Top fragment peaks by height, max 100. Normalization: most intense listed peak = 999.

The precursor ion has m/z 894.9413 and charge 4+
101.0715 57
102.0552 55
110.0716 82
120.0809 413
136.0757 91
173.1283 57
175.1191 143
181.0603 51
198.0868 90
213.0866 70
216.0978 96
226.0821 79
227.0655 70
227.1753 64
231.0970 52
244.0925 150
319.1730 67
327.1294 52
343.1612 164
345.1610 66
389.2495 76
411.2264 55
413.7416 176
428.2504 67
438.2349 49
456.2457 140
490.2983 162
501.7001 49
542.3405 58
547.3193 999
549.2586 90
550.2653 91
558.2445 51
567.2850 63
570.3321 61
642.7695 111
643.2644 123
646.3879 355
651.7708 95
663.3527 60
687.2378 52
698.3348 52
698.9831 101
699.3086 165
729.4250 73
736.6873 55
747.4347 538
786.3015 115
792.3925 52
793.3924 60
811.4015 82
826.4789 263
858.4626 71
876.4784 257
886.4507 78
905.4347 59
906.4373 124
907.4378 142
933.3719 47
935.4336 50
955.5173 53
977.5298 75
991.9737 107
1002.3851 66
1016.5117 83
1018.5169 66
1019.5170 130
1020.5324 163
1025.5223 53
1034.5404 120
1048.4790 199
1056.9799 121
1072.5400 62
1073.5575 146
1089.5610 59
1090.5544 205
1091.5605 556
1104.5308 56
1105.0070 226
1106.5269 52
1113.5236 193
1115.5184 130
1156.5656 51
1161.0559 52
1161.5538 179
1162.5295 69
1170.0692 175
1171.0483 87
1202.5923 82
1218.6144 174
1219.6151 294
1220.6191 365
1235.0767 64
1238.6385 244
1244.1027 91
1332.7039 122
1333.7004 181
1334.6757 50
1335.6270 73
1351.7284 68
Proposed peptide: QDPLSHFNMDTLLM(ox)TTHNLLFGGTETVGTTLR, probability 55%; or QDPLSHFNM(ox)DTLLMTTHNLLFGGTETVGTTLR, probability 45%
Localization is not certain.
Source protein: Cytochrome P450 2F2 (Cyp2f2, P33267)
Position in protein: 277-308
Taxon: Mus musculus
Observed mass: 3575.736 Da
Labelled peaks for the leading candidate: 175.1191 = y1; 389.2495 = y3; 490.2983 = y4; 547.3193 = y5; 646.3879 = y6; 747.4347 = y7; 876.4784 = y8; 977.5298 = y9; 1034.5404 = y10; 1091.5605 = y11; 1238.6385 = y12; 1351.7284 = y13; 858.4626 = y16^2+; 1089.5610 = y20^2+; 244.0925 = b2; 1056.9799 = b18^2+; 1113.5236 = b19^2+; 1170.0692 = b20^2+; 729.4250 = y7-H2O; 1073.5575 = y11-H2O; 1220.6191 = y12-H2O; 1333.7004 = y13-H2O; 1334.6757 = y13-NH3; 226.0821 = b2-H2O; 227.0655 = b2-NH3; 1048.4790 = b18-NH3^2+; 1104.5308 = b19-H2O^2+; 1105.0070 = b19-NH3^2+; 1161.0559 = b20-H2O^2+; 1161.5538 = b20-NH3^2+; 1235.0767 = b21-NH3^2+; 101.0715 = a1; 216.0978 = a2; 213.0866 = internal DP; 227.1753 = internal LL; 231.0970 = internal TE; 102.0552 = Imm-E; 110.0716 = Imm-H; 120.0809 = Imm-F
Likely co-fragmented peptide: LGGDLLQALNEITESGR (2+), giving 319.1730 = y3; 343.1612 = b4; 456.2457 = b5; 549.2586 = y5; 905.4347 = y8; 1018.5169 = y9

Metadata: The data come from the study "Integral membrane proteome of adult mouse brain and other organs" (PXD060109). The sample analysed here came from Mus musculus. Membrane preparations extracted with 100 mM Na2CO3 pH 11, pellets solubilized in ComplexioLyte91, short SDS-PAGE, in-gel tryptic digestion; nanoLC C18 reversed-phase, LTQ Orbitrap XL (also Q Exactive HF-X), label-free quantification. Recorded for this sample: genotype: wild type; material: lung; extract: integral membrane fraction (carbonate-extracted); time: adult. Protease used: trypsin.